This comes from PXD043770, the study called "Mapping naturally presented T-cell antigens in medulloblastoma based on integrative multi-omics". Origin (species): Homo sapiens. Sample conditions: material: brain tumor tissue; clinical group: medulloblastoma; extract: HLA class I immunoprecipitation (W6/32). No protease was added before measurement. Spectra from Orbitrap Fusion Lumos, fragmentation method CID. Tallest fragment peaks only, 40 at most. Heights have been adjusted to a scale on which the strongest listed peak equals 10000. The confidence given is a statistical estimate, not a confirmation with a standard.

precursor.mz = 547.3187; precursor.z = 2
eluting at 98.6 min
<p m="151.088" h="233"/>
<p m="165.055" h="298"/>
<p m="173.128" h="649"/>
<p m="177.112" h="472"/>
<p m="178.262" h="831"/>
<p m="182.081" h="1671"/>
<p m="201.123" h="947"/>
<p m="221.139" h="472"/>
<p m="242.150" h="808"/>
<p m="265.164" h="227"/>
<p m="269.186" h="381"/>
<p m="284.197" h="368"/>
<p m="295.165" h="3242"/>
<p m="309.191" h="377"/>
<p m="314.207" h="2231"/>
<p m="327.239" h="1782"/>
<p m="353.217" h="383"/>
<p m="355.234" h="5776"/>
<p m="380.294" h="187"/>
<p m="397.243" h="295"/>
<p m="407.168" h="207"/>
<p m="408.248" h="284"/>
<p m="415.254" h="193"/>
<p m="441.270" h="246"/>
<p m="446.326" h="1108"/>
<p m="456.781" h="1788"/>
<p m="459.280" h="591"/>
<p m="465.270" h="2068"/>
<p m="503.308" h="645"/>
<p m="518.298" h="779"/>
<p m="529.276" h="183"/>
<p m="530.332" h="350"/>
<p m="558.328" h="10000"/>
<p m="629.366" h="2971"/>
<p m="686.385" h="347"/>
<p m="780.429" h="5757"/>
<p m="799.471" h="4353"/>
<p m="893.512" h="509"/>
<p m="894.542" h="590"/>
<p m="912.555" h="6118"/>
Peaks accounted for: {"173.128": "a2", "182.081": "y1", "201.123": "b2", "242.150": "internal-AGL", "284.197": "internal-GLL", "295.165": "y2", "314.207": "b3", "355.234": "internal-AGLL", "408.248": "y3", "465.270": "y4", "530.332": "a5", "558.328": "b5", "629.366": "b6", "686.385": "b7", "780.429": "y7", "799.471": "b8", "893.512": "y8", "894.542": "b9-H2O", "912.555": "b9"}
Top hit: TVLPFAGLLY
Estimated confidence: 0.99
Modifications: none; Elemental formula: C55H84N10O13; Theoretical neutral mass: 1092.6219 Da; Error: +0.8 ppm; Intensity explained: 81%; Bonds covered: 7 of 9; Protein: Endoplasmic reticulum transmembrane helix translocase (ATP13A1, Q9HD20); Organism: Homo sapiens; Observed mass: 1092.623 Da; Order not fixed by the main ion series: T1-V2, P4-F5